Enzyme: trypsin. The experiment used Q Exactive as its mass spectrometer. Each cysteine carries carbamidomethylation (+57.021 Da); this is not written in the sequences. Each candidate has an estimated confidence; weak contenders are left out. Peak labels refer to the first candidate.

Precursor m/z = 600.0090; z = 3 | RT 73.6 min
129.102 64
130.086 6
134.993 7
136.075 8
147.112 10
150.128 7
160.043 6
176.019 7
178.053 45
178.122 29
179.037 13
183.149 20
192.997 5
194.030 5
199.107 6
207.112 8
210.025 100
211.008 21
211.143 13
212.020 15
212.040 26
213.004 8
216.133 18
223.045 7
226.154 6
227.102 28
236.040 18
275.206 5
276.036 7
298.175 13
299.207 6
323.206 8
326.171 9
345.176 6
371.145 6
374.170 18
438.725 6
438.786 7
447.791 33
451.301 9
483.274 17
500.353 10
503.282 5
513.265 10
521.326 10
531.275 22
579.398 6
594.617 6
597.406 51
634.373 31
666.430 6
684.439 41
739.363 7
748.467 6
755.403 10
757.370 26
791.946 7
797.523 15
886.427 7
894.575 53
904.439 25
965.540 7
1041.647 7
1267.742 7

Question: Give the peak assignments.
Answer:
- 129.10: y1-H2O+
- 130.09: y1-NH3+
- 147.11: y1+
- 183.15: PL-CO internal
- 199.11: b2-NH3+
- 211.14: PL internal
- 216.13: b2+
- 226.15: PK internal
- 227.10: PE internal
- 275.21: y2+
- 298.18: PLS internal
- 299.21: y5++
- 323.21: PPK internal
- 326.17: VPE internal
- 345.18: b3+
- 374.17: PEF internal
- 438.79: y8-H2O++
- 447.79: y8++
- 451.30: PPKK internal
- 500.35: y4+
- 503.28: a5+
- 513.27: b5-H2O+
- 521.33: y9++
- 531.28: b5+
- 597.41: y5+
- 634.37: y11++
- 666.43: y6-H2O+
- 684.44: y6+
- 739.36: b7-H2O+
- 757.37: b7+
- 791.95: y14++
- 797.52: y7+
- 886.43: b8-H2O+
- 894.58: y8+
- 904.44: b8+
- 1041.65: y9+
- 1267.74: y11+

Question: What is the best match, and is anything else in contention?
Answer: SKESVPEFPLSPPKKK (prob. 0.99)

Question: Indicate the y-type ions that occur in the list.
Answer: y1, y2, y4, y5, y6, y7, y8, y9, y11 and y14.

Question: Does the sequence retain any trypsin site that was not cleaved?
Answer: 3 missed, following K2, K14 and K15.

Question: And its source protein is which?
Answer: Stathmin (STMN1, P16949, Homo sapiens), residues 28 to 43.